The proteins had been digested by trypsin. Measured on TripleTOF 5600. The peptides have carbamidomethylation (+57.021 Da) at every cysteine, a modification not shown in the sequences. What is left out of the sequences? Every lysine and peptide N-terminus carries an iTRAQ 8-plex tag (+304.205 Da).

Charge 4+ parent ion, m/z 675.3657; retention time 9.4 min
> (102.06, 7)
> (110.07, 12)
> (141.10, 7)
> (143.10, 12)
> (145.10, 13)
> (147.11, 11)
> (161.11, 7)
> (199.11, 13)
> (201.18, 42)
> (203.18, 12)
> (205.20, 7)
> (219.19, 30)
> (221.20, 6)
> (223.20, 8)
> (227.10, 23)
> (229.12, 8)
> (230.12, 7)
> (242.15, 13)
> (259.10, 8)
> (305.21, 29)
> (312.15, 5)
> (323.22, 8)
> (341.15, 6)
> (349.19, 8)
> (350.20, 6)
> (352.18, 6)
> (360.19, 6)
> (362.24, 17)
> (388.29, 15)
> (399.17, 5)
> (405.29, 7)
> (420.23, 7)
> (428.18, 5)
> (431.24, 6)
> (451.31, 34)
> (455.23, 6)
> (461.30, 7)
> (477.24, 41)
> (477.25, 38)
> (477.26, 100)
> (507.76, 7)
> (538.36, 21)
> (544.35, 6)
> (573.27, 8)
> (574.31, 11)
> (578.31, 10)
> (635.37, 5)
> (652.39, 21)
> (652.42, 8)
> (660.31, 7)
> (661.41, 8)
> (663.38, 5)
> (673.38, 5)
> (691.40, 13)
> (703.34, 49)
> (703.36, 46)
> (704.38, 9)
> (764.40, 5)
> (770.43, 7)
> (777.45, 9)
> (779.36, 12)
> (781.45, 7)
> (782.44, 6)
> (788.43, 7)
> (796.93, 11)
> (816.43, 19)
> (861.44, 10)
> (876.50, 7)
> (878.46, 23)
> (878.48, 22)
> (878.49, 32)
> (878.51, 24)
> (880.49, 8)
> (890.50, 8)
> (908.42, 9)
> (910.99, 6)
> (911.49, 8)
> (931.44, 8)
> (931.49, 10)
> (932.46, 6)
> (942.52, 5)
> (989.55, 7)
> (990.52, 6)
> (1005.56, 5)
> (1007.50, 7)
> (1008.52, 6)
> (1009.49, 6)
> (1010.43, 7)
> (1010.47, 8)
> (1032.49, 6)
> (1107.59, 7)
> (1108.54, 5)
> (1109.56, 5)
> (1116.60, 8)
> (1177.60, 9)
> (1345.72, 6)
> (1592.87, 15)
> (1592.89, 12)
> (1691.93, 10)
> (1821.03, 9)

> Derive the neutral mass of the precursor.
Mass (neutral) 2697.434 Da, computed as (m/z − 1.00728) × 4.

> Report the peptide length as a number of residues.
16 residues long.

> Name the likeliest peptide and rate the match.
GDPEIDTQKVEPENSK
Match confidence: 0.99

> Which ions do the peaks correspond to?
451.31 = y(1), 538.36 = y(2), 652.39 = y(3), 878.49 = y(5), 362.24 = b(1), 477.26 = b(2), 574.31 = b(3), 703.36 = b(4), 816.43 = b(5), 1592.87 = b(9), 796.93 = b(9)^2, 1691.93 = b(10), 910.99 = b(11)^2, 635.37 = y(3)-17, 764.40 = y(4)-17, 431.24 = y(5)-17^2, 989.55 = y(12)-18^2, 788.43 = b(9)-17^2, 102.06 = imm. E, 305.21 = whole tag, 911.49 = b(11)^2 iso1

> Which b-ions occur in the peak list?
b1, b2, b3, b4, b5, b9, b10 and b11.

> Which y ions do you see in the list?
y1, y2, y3 and y5.